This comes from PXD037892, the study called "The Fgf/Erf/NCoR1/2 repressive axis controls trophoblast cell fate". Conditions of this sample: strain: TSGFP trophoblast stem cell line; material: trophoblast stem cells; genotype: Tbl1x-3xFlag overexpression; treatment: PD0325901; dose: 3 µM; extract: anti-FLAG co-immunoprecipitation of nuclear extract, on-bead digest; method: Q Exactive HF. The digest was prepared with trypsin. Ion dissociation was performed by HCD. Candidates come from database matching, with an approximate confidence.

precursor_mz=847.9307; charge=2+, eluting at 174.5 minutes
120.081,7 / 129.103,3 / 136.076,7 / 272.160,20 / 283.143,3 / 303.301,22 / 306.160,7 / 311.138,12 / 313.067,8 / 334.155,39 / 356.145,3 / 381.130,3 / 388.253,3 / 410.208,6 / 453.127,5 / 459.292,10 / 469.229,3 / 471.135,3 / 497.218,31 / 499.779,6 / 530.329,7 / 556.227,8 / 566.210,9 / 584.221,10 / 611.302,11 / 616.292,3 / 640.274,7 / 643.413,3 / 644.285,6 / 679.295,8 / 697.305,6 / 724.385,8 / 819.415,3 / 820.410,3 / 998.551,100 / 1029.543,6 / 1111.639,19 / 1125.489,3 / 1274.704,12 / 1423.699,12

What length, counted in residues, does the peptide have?
It contains 15 residues.

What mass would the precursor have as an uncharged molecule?
1693.847 Da; that is (m/z − 1.00728) times 2.

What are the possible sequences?
TGLC(mmts)YLPEELAALQK (prob. 99%)

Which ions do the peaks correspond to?
129.103: y1-H2O
136.076: Y immonium
272.160: b3
313.067: int C(mmts)Y
356.145: int PEE
388.253: y3
459.292: y4
469.229: int LPEE
499.779: y9^2+
530.329: y5
556.227: a5
566.210: b5-H2O
584.221: b5
611.302: int PEELAA
643.413: y6
679.295: b6-H2O
697.305: b6
998.551: y9
1111.639: y10
1274.704: y11
1423.699: y12

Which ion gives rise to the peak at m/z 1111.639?
What appears at m/z 1111.639 is y10, namely the last 10 residues (LPEELAALQK), charge 1+.

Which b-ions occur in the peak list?
b3, b5 and b6.

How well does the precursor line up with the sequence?
The calculated m/z comes out at 847.9282, for an error of +2.9 ppm.

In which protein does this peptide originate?
Protein flightless-1 homolog (Flii, Q9JJ28), residues 43 to 57.